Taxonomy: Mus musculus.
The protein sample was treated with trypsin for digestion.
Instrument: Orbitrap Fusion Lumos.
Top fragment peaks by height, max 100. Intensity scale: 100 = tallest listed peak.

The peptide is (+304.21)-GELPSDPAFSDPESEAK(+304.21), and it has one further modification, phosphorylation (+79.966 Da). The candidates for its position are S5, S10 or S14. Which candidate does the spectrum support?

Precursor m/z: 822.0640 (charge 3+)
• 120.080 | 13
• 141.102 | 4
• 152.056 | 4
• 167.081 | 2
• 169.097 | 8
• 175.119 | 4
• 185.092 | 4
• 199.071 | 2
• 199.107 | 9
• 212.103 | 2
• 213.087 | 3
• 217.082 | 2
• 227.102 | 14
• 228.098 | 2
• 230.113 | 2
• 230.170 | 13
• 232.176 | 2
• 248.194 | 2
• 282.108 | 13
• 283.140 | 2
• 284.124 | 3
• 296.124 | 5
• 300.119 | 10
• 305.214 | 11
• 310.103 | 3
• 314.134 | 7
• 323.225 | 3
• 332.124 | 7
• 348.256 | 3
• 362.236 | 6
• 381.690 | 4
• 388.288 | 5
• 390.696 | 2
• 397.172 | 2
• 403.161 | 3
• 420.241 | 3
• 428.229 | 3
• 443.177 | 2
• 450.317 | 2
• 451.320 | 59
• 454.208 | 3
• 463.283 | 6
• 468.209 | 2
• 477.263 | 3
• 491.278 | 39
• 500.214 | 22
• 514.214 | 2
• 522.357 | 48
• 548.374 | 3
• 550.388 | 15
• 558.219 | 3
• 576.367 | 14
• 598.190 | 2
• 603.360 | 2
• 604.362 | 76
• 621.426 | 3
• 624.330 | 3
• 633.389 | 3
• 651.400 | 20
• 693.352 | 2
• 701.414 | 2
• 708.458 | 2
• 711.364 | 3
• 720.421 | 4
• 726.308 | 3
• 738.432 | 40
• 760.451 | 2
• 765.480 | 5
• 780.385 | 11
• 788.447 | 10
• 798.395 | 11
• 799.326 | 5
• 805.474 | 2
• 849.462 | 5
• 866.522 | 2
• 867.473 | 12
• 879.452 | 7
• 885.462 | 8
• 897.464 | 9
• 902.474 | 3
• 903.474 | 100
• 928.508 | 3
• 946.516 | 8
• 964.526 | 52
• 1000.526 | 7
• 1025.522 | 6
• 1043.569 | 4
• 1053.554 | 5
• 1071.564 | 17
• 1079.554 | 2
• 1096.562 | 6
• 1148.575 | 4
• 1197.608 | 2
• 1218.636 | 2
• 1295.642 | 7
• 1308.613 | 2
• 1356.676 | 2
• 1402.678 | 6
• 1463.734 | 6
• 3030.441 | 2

The answer is S10, corresponding to (+304.21)-GELPSDPAFS(+79.97)DPESEAK(+304.21). Putting the modification on S10 matches y4 at 738.432, y5 at 867.473 and y6 at 964.526; putting it on S14 does not. Ion evidence (b5 at 788.447, b6 at 903.474 and b8 at 1071.564) fits S10, not S5.

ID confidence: 99%
Peaks accounted for:
F immonium 120.080
int(PA-CO) 141.102
int(PS-H2O) 167.081
int(PA) 169.097
int(PS) 185.092
int(ES-H2O) 199.071
int(PE-CO) 199.107
int(DP) 213.087
int(ES) 217.082
int(PE) 227.102
int(PSD-H2O) 282.108
int(DPA) 284.124
int(PES-H2O) 296.124
int(PSD) 300.119
whole tag 305.214
int(PES) 314.134
b1 362.236
int(PSDP) 397.172
int(PESE) 443.177
y1 451.320
a2 463.283
int(PSDPA) 468.209
b2 491.278
int(PESEA) 514.214
y2 522.357
a3 576.367
int(PAFS(+79.97)D) 598.190
b3 604.362
y3-H2O 633.389
y3 651.400
b4 701.414
y4-H2O 720.421
y4 738.432
a5 760.451
b5 788.447
y5-H2O 849.462
y5 867.473
b6-H2O 885.462
b6 903.474
y6-H2O 946.516
y6 964.526
b7 1000.526
a8 1043.569
b8-H2O 1053.554
b8 1071.564
y7 1079.554
y8-H3PO4 1148.575
b9 1218.636
y9-H3PO4 1295.642
b11-H3PO4 1402.678
y11-H3PO4 1463.734